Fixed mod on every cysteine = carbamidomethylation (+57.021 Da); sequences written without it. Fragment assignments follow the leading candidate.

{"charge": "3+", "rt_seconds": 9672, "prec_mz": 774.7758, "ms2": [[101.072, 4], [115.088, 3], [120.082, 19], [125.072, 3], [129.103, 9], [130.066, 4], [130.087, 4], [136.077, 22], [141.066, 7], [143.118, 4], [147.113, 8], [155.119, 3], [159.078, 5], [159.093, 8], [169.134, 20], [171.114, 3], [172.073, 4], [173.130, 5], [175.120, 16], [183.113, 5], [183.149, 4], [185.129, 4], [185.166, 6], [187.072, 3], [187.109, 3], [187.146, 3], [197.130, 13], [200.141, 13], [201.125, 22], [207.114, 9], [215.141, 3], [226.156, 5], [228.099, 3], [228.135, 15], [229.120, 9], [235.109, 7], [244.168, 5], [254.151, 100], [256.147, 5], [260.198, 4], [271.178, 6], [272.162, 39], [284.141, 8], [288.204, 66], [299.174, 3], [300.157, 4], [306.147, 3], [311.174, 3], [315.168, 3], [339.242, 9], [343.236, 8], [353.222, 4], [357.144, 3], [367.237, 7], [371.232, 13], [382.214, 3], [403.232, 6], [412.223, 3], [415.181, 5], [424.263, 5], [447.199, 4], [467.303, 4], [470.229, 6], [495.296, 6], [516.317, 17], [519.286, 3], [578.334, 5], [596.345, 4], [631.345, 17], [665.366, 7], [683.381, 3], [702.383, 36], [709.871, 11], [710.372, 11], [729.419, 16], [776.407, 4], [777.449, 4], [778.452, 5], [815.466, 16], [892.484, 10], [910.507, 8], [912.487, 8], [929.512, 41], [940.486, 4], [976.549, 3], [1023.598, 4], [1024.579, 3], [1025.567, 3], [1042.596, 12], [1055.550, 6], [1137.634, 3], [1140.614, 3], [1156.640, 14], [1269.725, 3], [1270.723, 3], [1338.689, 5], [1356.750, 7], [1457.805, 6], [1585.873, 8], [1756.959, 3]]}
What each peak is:
mz,ion
141.066,b2-18
143.118,int GL-28
159.078,b2
169.134,int VP-28
171.114,int GL
173.130,int SL-28
175.120,y1
183.113,int SL-18
185.129,int LA
187.072,int AD
187.146,int TI-28
197.130,int VP
200.141,int LN-28
201.125,int SL
215.141,int TI
228.135,int LN
229.120,int DL
244.168,a3
254.151,b3-18
271.178,y2-17
272.162,b3
288.204,y2
299.174,int NLA
300.157,int LAD
315.168,int SLN
343.236,a4
353.222,b4-18
367.237,int PVGL
371.232,b4
403.232,y3
495.296,int PVGLGA
516.317,y4
631.345,y5
702.383,y6
815.466,y7
912.487,y8-17
929.512,y8
976.549,y19^2+
1024.579,y9-18
1025.567,y9-17
1042.596,y9
1156.640,y10
1269.725,y11
1270.723,y11 iso1
1356.750,y12
1457.805,y13
1585.873,y15
Best match: GTIVPVGLGATSLNINLADLDLR [0.99]
Elemental formula: C102H176N28O33
Theoretical neutral mass: 2321.2955 Da
Share of listed intensity explained: 67%
Protein match: Adh5p (ADH5, A0A1D8PS45)
Organism: Candida albicans
Measured neutral mass: 2321.306 Da
Residues the ladder does not order: G1-T2, P5-L8, G9-A10

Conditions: Sample source (organism): Candida albicans. Experimental condition: material: isolated mitochondria; extract: FASP trypsin digest. The protease used was trypsin. How were the spectra acquired? On LTQ Orbitrap Elite, using HCD.